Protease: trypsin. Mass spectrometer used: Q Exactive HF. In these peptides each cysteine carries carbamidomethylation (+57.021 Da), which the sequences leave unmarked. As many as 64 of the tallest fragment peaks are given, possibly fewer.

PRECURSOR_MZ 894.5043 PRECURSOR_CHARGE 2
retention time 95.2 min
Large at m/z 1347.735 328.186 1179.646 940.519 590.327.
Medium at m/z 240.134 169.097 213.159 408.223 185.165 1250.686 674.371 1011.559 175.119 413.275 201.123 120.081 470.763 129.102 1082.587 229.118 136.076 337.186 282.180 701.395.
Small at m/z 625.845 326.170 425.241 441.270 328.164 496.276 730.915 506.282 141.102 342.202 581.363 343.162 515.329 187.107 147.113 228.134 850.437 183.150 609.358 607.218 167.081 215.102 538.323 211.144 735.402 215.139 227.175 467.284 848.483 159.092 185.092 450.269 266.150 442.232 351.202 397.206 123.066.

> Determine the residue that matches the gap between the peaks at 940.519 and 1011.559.
They sit 71.040 apart, and that matches alanine (A) (residue mass 71.037).

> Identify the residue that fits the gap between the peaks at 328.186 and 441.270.
The separation is 113.084, consistent with leucine or isoleucine (L/I) at residue mass 113.084.

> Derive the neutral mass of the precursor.
By the relation M = (m/z − 1.00728) × 2, M is 1786.994 Da.

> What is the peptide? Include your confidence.
LVDLPAPAAPAAGEIQVR, probability 99%

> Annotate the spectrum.
int(PA-CO) at 141.102, int(PA) at 169.097, y1 at 175.119, int(LP-CO) at 183.150, a2 at 185.165, int(VD-CO) at 187.107, int(DL-CO) at 201.123, int(LP) at 211.144, b2 at 213.159, int(VD) at 215.102, int(QV) at 228.134, int(DL) at 229.118, int(APA) at 240.134, int(PAP) at 266.150, int(LPA) at 282.180, int(DLP) at 326.170, b3 at 328.186, int(PAPA) at 337.186, int(DLPA) at 397.206, int(PAPAA) at 408.223, a4 at 413.275, int(VDLP) at 425.241, b4 at 441.270, y9++ at 470.763, y10++ at 506.282, y4 at 515.329, b5 at 538.323, a6 at 581.363, y12++ at 590.327, b6 at 609.358, y13++ at 625.845, y14++ at 674.371, y6 at 701.395, y15++ at 730.915, b9 at 848.483, y9 at 940.519, y10 at 1011.559, y11 at 1082.587, y12 at 1179.646, y13 at 1250.686, y14 at 1347.735

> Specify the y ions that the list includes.
y1, y4, y6, y9, y10, y11, y12, y13, y14 and y15.

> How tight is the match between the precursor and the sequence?
Compared with the calculated m/z (894.5043), the error amounts to 0.0 ppm.

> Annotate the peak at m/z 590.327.
m/z 590.327 = y12++; the last 12 residues (PAAPAAGEIQVR), charge 2+.

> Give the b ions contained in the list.
b2, b3, b4, b5, b6 and b9.